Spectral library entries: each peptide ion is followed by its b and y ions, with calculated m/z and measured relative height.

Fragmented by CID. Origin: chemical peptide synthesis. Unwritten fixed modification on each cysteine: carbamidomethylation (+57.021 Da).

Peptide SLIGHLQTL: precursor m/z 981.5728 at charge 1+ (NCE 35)
(361.21 30) = y3
(474.29 20) = y4
(508.29 370) = b5
(611.35 160) = y5
(621.37 899) = b6
(668.37 360) = y6
(749.43 999) = b7
(781.46 380) = y7
(850.48 689) = b8

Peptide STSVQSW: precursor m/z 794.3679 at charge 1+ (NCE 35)
(276.12 40) = b3
(292.13 40) = y2
(375.19 160) = b4
(420.19 679) = y3
(503.25 829) = b5
(519.26 170) = y4
(590.28 999) = b6
(606.29 330) = y5
(707.34 10) = y6

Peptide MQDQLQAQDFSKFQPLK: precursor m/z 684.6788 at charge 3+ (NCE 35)
(243.16 20) = y4 2+
(260.11 50) = b2
(357.25 30) = y3
(375.13 20) = b3
(497.79 30) = y8 2+
(503.19 20) = b4
(555.30 30) = y9 2+
(616.28 20) = b5
(619.33 30) = y10 2+
(632.38 20) = y5
(654.85 120) = y11 2+
(710.83 50) = b12 2+
(718.88 120) = y12 2+
(775.42 150) = y13 2+
(839.45 110) = y14 2+
(848.39 20) = b14 2+
(896.92 999) = b15 2+
(953.46 30) = b16 2+
(960.99 130) = y16 2+
(994.57 10) = y8

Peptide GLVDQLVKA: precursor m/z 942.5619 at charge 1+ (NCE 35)
(270.18 20) = b3
(317.22 30) = y3
(385.21 210) = b4
(430.30 80) = y4
(513.27 140) = b5
(558.36 260) = y5
(626.35 969) = b6
(673.39 150) = y6
(725.42 999) = b7
(772.46 90) = y7
(853.51 210) = b8

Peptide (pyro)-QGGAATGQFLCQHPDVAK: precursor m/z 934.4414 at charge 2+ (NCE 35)
(297.12 150) = b4
(317.22 180) = y3
(368.16 120) = b5
(432.25 80) = y4
(469.20 230) = b6
(526.23 40) = b7
(529.30 999) = y5
(534.27 20) = y9 2+
(607.80 40) = y10 2+
(654.28 120) = b8
(666.36 310) = y6
(670.30 20) = b13 2+
(671.83 60) = y11 2+
(700.34 300) = y12 2+
(750.87 509) = y13 2+
(776.34 100) = b15 2+
(786.39 250) = y14 2+
(794.42 170) = y7
(801.35 849) = b9
(821.90 60) = y15 2+
(825.87 50) = b16 2+
(850.41 70) = y16 2+
(861.39 120) = b17 2+
(914.44 160) = b10
(954.45 629) = y8
(1067.53 669) = y9
(1074.47 40) = b11
(1202.53 120) = b12
(1214.60 679) = y10
(1339.58 809) = b13
(1342.66 80) = y11
(1399.68 390) = y12
(1436.64 30) = b14
(1500.73 110) = y13
(1551.66 280) = b15
(1571.76 20) = y14
(1650.73 180) = b16
(1721.77 250) = b17

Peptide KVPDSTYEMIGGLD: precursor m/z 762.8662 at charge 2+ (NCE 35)
(228.17 80) = b2
(247.13 50) = y2
(304.15 30) = y3
(361.17 180) = y4
(440.25 30) = b4
(474.26 140) = y5
(526.24 20) = b9 2+
(527.28 20) = b5
(582.78 30) = b10 2+
(605.30 130) = y6
(611.29 50) = b11 2+
(628.33 70) = b6
(639.81 250) = b12 2+
(696.35 999) = b13 2+
(734.34 180) = y7
(791.39 100) = b7
(897.40 80) = y8
(920.44 170) = b8
(998.45 50) = y9
(1051.48 280) = b9
(1085.48 30) = y10
(1164.56 849) = b10
(1221.58 150) = b11
(1278.60 230) = b12
(1297.56 450) = y12

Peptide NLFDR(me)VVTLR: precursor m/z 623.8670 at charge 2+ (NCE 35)
(228.13 40) = b2
(288.20 40) = y2
(375.20 40) = b3
(379.26 999) = y6 2+
(380.21 10) = b6 2+
(389.25 100) = y3
(429.75 40) = b7 2+
(436.77 20) = y7 2+
(480.27 190) = b8 2+
(488.32 110) = y4
(490.23 60) = b4
(510.30 80) = y8 2+
(536.81 40) = b9 2+
(566.85 110) = y9 2+
(587.39 220) = y5
(660.35 20) = b5
(757.50 20) = y6
(759.41 40) = b6
(858.48 110) = b7
(872.53 10) = y7
(959.53 90) = b8
(1072.61 190) = b9

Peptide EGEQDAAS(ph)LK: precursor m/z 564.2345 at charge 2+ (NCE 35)
(260.20 120) = y2
(316.11 30) = b3
(406.68 100) = y7 2+
(427.20 999) = y3
(444.17 30) = b4
(471.20 330) = y8 2+
(498.23 390) = y4
(499.71 20) = y9 2+
(569.27 90) = y5
(630.24 20) = b6
(684.30 609) = y6
(701.27 70) = b7
(812.35 30) = y7

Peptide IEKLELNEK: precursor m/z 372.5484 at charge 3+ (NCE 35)
(147.11 20) = y1
(243.13 40) = b2
(252.14 10) = y4 2+
(307.18 10) = b5 2+
(363.72 30) = b6 2+
(390.20 40) = y3
(437.26 340) = y7 2+
(484.31 40) = b4
(485.27 30) = b8 2+
(501.78 999) = y8 2+
(503.28 70) = y4
(613.36 10) = b5
(632.33 20) = y5
(745.41 50) = y6

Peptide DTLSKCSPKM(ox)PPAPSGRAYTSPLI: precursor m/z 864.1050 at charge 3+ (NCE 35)
(342.24 145) = y3
(417.20 43) = b4
(429.27 43) = y4
(545.29 29) = b5
(581.32 58) = y11 2+
(582.77 72) = b10 2+
(616.84 29) = y12 2+
(631.30 29) = b11 2+
(665.36 58) = y13 2+
(705.32 101) = b6
(713.89 999) = y14 2+
(715.34 319) = b13 2+
(764.42 29) = y7
(787.41 72) = y15 2+
(792.36 159) = b7
(807.39 29) = b15 2+
(835.90 29) = b16 2+
(899.98 116) = y17 2+
(943.50 72) = y18 2+
(949.47 43) = b18 2+
(977.54 29) = y9
(1017.50 290) = b9
(1023.51 217) = y19 2+
(1031.00 116) = b19 2+
(1064.57 29) = y10
(1081.52 174) = b20 2+
(1087.56 87) = y20 2+
(1125.04 985) = b21 2+
(1131.07 145) = y21 2+
(1161.63 434) = y11
(1164.54 217) = b10
(1173.56 14) = b22 2+
(1187.62 29) = y22 2+
(1230.11 376) = b23 2+
(1232.66 72) = y12
(1329.72 72) = y13
(1426.77 217) = y14
(1429.68 43) = b13

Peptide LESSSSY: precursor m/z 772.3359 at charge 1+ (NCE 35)
(243.13 166) = b2
(269.11 119) = y2
(330.17 214) = b3
(356.15 119) = y3
(417.20 321) = b4
(443.18 178) = y4
(504.23 523) = b5
(530.21 999) = y5
(591.26 892) = b6
(659.25 71) = y6

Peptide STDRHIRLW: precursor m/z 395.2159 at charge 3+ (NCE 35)
(189.09 60) = b2
(205.10 40) = y1
(294.19 100) = y4 2+
(299.14 160) = b5 2+
(304.11 40) = b3
(318.18 70) = y2
(355.68 40) = b6 2+
(362.72 70) = y5 2+
(433.73 140) = b7 2+
(440.77 529) = y6 2+
(460.22 20) = b4
(474.28 150) = y3
(490.28 150) = b8 2+
(498.28 999) = y7 2+
(548.80 280) = y8 2+
(587.37 190) = y4
(597.27 70) = b5
(724.43 10) = y5

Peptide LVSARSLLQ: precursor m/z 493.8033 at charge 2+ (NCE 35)
(147.08 80) = y1
(213.16 220) = b2
(260.16 130) = y2
(300.19 20) = b3
(364.23 10) = b7 2+
(371.23 20) = b4
(387.73 90) = y7 2+
(420.77 50) = b8 2+
(437.26 40) = y8 2+
(460.28 30) = y4
(527.33 50) = b5
(614.36 10) = b6
(616.38 50) = y5
(687.41 50) = y6
(727.45 230) = b7
(774.45 999) = y7
(840.53 519) = b8
(873.52 10) = y8